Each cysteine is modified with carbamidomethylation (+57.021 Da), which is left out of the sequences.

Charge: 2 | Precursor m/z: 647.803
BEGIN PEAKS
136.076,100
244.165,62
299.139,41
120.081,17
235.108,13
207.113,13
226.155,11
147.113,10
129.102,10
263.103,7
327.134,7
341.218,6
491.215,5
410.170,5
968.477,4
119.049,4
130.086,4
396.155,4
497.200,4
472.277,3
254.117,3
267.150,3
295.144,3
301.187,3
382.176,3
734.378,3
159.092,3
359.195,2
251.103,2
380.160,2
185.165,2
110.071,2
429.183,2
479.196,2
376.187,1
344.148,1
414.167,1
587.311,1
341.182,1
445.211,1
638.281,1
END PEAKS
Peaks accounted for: y1 +K = 147.11 | y2 +P = 244.17 | y3 +D = 359.20 | y4 +L = 472.28 | y5 +D = 587.31 | y6 +F = 734.38 | y8 +SF = 968.48 | b2 +YY = 327.13 | b3 +S = 414.17 | y1-H2O = 129.10 | y1-NH3 = 130.09 | y2-H2O = 226.16 | y3-H2O = 341.18 | b3-H2O = 396.16 | a2 = 299.14 | int SF-CO = 207.11 | int SF = 235.11 | int YS = 251.10 | int FD = 263.10 | int FF-CO = 267.15 | int FF = 295.14 | int DLD = 344.15 | int FDL = 376.19 | int SFF = 382.18 | int FFD = 410.17 | int FDLD = 491.22 | F immonium = 120.08 | Y immonium = 136.08
Best hit: YYSFFDLDPK
Posterior probability: 99%
Formula: C64H83N11O18; Calculated mass: 1293.5918 Da; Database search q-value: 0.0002; From protein: Fermitin family homolog 3 (Fermt3, Q8K1B8); Protein positions: 253-262; Taxon: Mus musculus; Precursor neutral mass: 1293.591 Da; Order not shown by the fragments: none

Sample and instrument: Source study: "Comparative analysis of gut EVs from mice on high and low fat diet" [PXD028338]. The material is from Mus musculus. The sample: material: small intestine-derived extracellular vesicles; treatment: high-fat diet; extract: ultracentrifugation and sucrose cushion EV pellet. The enzyme used for digestion was trypsin. Acquisition instrument: Q Exactive HF.